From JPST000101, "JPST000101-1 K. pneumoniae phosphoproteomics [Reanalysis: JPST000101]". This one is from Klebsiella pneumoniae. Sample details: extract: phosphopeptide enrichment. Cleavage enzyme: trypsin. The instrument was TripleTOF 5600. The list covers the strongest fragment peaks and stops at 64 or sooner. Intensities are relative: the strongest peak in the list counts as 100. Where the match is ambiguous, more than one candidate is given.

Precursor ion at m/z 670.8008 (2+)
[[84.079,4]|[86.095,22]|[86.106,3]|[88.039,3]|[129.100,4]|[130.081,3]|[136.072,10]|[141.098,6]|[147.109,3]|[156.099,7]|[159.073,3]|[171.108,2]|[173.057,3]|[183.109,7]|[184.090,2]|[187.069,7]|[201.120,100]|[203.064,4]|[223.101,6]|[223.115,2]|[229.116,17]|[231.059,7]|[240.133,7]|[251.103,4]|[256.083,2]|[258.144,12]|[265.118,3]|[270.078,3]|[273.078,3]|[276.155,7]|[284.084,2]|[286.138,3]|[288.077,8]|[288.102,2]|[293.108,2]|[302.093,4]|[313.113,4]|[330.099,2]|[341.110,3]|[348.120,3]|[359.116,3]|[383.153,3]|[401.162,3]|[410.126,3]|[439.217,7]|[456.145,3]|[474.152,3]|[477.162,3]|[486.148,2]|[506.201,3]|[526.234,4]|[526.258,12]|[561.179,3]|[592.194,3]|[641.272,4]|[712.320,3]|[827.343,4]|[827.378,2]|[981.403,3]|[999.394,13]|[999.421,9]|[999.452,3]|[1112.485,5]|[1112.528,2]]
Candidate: DILGDDADSYEK
Est. probability: 0.99
PTMs: none
Precursor error: +6.8 ppm
Explained intensity: 55%
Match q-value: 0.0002
Stretches of unproven order: D1-I2, G4-D5, E11-K12
Assigned peaks:
[[84.079,4] n/a|[86.095,22] L/I immonium|[86.106,3] n/a|[88.039,3] a1|[129.100,4] n/a|[130.081,3] n/a|[136.072,10] n/a|[141.098,6] n/a|[147.109,3] n/a|[156.099,7] n/a|[159.073,3] n/a|[171.108,2] n/a|[173.057,3] internal GD|[183.109,7] n/a|[184.090,2] n/a|[187.069,7] n/a|[201.120,100] a2|[203.064,4] internal DS|[223.101,6] n/a|[223.115,2] n/a|[229.116,17] b2|[231.059,7] n/a|[240.133,7] n/a|[251.103,4] internal SY|[256.083,2] n/a|[258.144,12] y2-H2O|[265.118,3] n/a|[270.078,3] n/a|[273.078,3] n/a|[276.155,7] y2|[284.084,2] n/a|[286.138,3] internal LGD|[288.077,8] n/a|[288.102,2] n/a|[293.108,2] n/a|[302.093,4] n/a|[313.113,4] n/a|[330.099,2] n/a|[341.110,3] n/a|[348.120,3] n/a|[359.116,3] n/a|[383.153,3] n/a|[401.162,3] n/a|[410.126,3] n/a|[439.217,7] y3|[456.145,3] n/a|[474.152,3] n/a|[477.162,3] n/a|[486.148,2] n/a|[506.201,3] n/a|[526.234,4] n/a|[526.258,12] y4|[561.179,3] n/a|[592.194,3] n/a|[641.272,4] y5|[712.320,3] y6|[827.343,4] y7|[827.378,2] n/a|[981.403,3] n/a|[999.394,13] y9|[999.421,9] n/a|[999.452,3] n/a|[1112.485,5] y10|[1112.528,2] n/a]